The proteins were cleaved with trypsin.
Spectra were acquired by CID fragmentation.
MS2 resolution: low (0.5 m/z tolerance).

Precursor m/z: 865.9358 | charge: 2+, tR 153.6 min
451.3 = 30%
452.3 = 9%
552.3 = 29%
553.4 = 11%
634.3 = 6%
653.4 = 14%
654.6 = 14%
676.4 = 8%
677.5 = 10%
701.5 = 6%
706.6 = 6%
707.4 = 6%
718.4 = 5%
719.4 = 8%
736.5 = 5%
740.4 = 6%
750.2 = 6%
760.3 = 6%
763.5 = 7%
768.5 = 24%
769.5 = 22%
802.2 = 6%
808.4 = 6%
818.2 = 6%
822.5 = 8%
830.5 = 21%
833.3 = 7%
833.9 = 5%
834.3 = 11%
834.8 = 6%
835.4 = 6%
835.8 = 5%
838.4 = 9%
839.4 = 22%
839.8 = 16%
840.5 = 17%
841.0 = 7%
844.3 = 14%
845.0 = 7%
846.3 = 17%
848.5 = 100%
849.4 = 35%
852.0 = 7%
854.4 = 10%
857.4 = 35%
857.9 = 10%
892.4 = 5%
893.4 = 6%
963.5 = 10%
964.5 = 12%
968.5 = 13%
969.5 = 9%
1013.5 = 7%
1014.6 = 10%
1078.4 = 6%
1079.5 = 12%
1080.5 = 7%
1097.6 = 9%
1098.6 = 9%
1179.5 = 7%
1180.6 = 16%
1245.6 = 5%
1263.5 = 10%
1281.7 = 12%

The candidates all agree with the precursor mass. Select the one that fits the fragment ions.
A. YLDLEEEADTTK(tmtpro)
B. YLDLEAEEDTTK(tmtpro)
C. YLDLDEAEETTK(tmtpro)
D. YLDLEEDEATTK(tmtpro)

(A)

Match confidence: confident, 99%
Peak labels:
- y1+, 451.3
- y2+, 552.3
- y4+, 768.5
- y5+, 839.4
- y3+, 653.4
- y6+, 968.5
- y7-H2O+, 1079.5
- y2+ isotope, 553.4
- b8+, 963.5
- y1+ isotope, 452.3
- y6+ isotope, 969.5
- y7+, 1097.6
- y5-NH3+, 822.5
- b6+, 763.5
- b10+, 1179.5
- b9+, 1078.4
- b5+, 634.3
- b7+, 892.4